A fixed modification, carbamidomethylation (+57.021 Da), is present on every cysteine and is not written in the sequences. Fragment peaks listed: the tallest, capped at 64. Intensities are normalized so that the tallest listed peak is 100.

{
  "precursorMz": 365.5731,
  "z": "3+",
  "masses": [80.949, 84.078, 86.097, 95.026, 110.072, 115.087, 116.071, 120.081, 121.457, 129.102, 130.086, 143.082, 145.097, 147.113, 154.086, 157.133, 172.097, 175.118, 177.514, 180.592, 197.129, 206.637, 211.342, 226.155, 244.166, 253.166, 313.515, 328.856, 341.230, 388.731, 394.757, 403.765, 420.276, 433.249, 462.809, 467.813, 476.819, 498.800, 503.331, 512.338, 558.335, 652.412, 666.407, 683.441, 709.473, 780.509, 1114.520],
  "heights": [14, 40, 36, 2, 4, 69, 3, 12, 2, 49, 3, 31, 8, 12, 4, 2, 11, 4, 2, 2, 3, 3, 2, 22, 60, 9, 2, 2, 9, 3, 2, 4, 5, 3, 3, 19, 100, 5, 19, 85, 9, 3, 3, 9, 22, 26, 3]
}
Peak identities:
* 86.097 = imm. L/I
* 115.087 = a2
* 129.102 = y1-H2O
* 130.086 = y1-NH3
* 143.082 = b2
* 147.113 = y1
* 206.637 = b4++
* 226.155 = y2-H2O
* 244.166 = y2
* 341.230 = internal ALR
* 420.276 = y7++
* 467.813 = y8-H2O++
* 476.819 = y8++
* 503.331 = y9-H2O++
* 512.338 = y9++
* 683.441 = y6
ID: AALRPLTKPK
Confidence: near certain, 99%
Other contenders: n/a
PTMs: none
Calculated monoisotopic mass: 1093.6972 Da
Precursor mass error: +0.3 ppm
Intensity explained: 71%
Cleavages seen: 6 of 9
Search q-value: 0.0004
Order taken from the database: P5-K8

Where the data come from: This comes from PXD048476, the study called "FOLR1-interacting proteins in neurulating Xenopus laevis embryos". Organism(s): Xenopus laevis. Digestion protease: trypsin. The data come from Q Exactive.